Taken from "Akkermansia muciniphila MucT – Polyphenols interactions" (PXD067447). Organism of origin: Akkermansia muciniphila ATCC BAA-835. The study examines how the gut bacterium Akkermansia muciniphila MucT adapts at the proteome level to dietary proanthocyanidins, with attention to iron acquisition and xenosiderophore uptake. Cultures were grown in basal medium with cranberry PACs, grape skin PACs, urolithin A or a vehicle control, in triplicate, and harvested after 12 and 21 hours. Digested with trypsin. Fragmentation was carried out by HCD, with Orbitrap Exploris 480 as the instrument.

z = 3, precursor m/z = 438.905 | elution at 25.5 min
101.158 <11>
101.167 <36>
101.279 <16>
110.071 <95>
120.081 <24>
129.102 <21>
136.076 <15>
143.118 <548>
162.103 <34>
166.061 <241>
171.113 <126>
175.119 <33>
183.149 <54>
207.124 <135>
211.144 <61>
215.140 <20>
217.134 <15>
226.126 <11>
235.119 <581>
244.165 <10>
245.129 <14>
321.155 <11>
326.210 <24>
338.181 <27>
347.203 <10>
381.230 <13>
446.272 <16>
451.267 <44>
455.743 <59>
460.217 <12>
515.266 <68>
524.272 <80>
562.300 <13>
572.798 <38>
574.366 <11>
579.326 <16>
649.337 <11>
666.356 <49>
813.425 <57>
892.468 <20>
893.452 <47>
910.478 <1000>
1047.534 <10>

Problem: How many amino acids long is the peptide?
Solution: 11 amino acid residues.

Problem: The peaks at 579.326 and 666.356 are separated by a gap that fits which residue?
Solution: The step is 87.030; serine (S) has residue mass 87.032 and matches it.

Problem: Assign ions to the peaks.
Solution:
| m/z | ion |
|---|---|
| 175.119 | y1 +R |
| 338.181 | y2 +Y |
| 451.267 | y3 +L |
| 579.326 | y4 +Q |
| 666.356 | y5 +S |
| 813.425 | y6 +F |
| 910.478 | y7 +P |
| 455.743 | y7++ |
| 1047.534 | y8 +H |
| 524.272 | y8++ |
| 572.798 | y9++ +P |
| 171.113 | b2 +AV |
| 321.155 | y2-NH3 |
| 562.300 | y4-NH3 |
| 892.468 | y7-H2O |
| 893.452 | y7-NH3 |
| 515.266 | y8-H2O++ |
| 143.118 | a2 |
| 207.124 | PH-CO internal |
| 217.134 | PF-CO internal |
| 235.119 | PH internal |
| 245.129 | PF internal |
| 460.217 | PFSQ internal |
| 110.071 | imm. H |
| 120.081 | imm. F |
| 136.076 | imm. Y |

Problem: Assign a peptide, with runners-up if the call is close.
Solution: AVPHPFSQLYR, 99%

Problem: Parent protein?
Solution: Peptidase M23 (Amuc_0465, B2UNJ1), residues 306 to 316.

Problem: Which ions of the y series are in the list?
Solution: y1, y2, y3, y4, y5, y6, y7, y8 and y9.